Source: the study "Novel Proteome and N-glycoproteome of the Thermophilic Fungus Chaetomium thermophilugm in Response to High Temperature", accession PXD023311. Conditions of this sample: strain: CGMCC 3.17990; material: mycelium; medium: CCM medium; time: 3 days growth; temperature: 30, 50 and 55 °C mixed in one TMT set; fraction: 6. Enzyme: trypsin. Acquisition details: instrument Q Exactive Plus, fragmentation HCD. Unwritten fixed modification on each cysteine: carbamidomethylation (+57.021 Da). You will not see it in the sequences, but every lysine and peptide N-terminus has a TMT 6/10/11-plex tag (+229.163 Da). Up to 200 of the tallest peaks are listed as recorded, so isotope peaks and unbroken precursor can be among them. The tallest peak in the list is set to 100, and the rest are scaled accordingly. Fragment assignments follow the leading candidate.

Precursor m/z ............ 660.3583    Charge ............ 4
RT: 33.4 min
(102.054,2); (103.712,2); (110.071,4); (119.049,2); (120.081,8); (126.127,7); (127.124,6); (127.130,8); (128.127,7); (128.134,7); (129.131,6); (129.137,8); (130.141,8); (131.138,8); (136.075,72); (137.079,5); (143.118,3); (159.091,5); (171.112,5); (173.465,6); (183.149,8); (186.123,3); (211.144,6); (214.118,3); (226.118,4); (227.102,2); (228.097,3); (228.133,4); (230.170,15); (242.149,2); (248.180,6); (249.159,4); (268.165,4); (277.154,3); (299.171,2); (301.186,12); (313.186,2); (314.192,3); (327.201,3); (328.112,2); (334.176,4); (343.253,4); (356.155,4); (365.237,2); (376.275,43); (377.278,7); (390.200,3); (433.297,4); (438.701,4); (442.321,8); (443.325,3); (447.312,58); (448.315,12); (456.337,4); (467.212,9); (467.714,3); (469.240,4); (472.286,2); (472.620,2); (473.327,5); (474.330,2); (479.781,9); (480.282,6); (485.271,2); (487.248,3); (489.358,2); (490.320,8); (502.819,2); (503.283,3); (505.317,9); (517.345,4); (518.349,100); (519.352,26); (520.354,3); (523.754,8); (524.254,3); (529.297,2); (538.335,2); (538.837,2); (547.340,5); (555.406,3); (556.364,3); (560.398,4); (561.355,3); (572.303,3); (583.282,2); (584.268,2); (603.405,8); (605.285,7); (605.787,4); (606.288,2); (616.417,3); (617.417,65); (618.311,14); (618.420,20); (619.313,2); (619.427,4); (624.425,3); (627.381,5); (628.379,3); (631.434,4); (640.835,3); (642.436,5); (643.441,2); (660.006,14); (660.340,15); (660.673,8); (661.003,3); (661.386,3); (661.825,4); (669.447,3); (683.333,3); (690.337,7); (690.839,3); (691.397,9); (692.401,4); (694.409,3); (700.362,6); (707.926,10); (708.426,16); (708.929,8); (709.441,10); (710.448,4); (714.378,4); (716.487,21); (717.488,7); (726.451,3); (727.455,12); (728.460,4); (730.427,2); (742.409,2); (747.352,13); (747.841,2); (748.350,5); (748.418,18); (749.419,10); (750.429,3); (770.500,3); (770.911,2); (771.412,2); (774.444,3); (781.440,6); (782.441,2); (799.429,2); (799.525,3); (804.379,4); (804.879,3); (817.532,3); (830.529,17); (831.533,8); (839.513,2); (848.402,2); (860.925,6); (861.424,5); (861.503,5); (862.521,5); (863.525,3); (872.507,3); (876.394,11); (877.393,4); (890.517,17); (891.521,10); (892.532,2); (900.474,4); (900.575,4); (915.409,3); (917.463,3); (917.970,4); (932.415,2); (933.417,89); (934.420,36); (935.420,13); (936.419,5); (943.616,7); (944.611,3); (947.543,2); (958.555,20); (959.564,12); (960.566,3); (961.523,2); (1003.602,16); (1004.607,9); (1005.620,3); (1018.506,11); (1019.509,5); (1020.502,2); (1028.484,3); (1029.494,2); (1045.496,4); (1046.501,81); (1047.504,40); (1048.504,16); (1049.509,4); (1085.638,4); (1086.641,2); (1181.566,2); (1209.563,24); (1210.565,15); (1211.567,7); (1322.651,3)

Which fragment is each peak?
y3 (518.35), b6 (933.42), b7 (1046.50), imm Y (136.08), y4 (617.42), y2 (447.31), y1 (376.28), b7 iso1 (1047.50), b6 iso1 (934.42), y3 iso1 (519.35), b8 (1209.56), y5 (716.49), y4 iso1 (618.42), y6 (830.53), b7 iso2 (1048.50), whole tag (230.17), b8 iso1 (1210.57), b3 (618.31), b4 (747.35), b6 iso2 (935.42), y2 iso1 (448.32), a7 (1018.51), b5 (876.39), reporter ion (131.14), y6 iso1 (831.53), reporter ion (129.14), reporter ion (130.14), reporter ion (127.13), reporter ion (126.13), y1 iso1 (377.28), reporter ion (128.13), y7 (943.62), b8 iso2 (1211.57), reporter ion (128.13), y5 iso1 (717.49), reporter ion (129.13), reporter ion (127.12), imm Y iso1 (137.08), b4 iso1 (748.35), a7 iso1 (1019.51), b6 iso3 (936.42), GL internal (171.11), b5 iso1 (877.39), LY-CO internal (249.16), GLY internal (334.18), LN internal (228.13), b7 iso3 (1049.51), y4 iso2 (619.43), b2 (503.28), y7 iso1 (944.61), b6-H2O (915.41), b9 (1322.65), y3 iso2 (520.35), NV-CO internal (186.12), NV internal (214.12), b7-H2O (1028.48), GL-CO internal (143.12), LY internal (277.15), LNV internal (327.20), b1 (390.20), NVV internal (313.19), a8 (1181.57), b3 iso1 (619.31), a5 (848.40), imm E (102.05), b7-H2O iso1 (1029.49), b2-H2O (485.27), ALN internal (299.17), LGA internal (242.15)

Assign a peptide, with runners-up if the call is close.
CLDEEGLYLGASSALNVVAAK (0.99)